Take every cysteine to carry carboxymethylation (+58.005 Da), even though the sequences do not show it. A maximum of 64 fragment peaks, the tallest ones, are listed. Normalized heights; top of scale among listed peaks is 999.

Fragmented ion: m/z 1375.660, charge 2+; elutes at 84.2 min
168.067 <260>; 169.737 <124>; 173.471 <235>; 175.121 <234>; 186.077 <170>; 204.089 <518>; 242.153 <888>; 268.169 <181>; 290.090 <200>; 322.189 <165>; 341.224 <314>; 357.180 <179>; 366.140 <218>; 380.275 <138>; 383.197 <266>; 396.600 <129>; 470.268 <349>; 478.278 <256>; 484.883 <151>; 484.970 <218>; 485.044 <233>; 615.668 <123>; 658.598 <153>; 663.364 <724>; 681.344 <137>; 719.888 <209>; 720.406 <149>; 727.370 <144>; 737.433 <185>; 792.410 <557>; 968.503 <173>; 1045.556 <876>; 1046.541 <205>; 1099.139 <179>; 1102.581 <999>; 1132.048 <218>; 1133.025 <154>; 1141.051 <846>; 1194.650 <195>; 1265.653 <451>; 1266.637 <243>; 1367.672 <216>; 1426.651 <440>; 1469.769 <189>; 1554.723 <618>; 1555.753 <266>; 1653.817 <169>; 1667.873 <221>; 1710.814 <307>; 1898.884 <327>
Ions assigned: 175.121 -> y1; 242.153 -> b2; 268.169 -> internal PAV; 322.189 -> y2; 341.224 -> b3; 357.180 -> internal QVE; 383.197 -> internal PAVD; 470.268 -> b4; 478.278 -> y4; 663.364 -> y6; 720.406 -> b7-NH3; 737.433 -> b7; 792.410 -> y7; 1045.556 -> y10; 1102.581 -> y11; 1132.048 -> y22-H2O++; 1141.051 -> y22++; 1265.653 -> y12; 1426.651 -> y13; 1554.723 -> y14; 1653.817 -> y15; 1710.814 -> y16; 1898.884 -> y18
Interpretation: LQVEPAVDTSGVQCYGPGVEGQGVFR
Confidence: 99%
Also possible: none found
PTMs: only the fixed ones; Order taken from the database: L1-Q2, P5-V7, T9-S10, P17-V19, G21-Q22, G23-V24

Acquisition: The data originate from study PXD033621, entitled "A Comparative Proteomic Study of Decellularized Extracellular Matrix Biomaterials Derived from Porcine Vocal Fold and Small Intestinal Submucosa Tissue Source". In terms of species, the sample is from Sus scrofa. Sample conditions: material: small intestinal submucosa; treatment: decellularized (commercial). Proteolysis: trypsin. Tandem mass spectra were obtained on Orbitrap Fusion.